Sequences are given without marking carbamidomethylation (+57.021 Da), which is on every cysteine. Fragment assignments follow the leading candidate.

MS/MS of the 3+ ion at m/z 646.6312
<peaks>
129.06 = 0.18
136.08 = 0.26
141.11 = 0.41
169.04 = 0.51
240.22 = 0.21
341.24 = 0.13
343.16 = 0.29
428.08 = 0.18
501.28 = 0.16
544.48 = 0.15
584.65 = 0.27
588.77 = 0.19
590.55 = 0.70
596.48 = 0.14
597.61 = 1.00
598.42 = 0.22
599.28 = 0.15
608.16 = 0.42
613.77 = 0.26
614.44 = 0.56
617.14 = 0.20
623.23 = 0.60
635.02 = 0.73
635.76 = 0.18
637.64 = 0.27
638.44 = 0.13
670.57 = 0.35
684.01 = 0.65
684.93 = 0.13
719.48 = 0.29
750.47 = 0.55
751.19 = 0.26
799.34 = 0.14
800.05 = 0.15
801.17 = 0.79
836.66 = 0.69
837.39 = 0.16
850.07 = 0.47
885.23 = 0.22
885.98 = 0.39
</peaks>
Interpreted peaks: no assignments
Peptide candidates: unknown

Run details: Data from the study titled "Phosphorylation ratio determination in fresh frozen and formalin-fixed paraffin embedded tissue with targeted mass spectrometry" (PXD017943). The origin of the sample is Homo sapiens. Sample details: material: fresh frozen brain tissue; clinical group: normal brain. Run on Orbitrap Fusion Lumos. Fragments were measured at unit resolution, so match them within 0.5 m/z.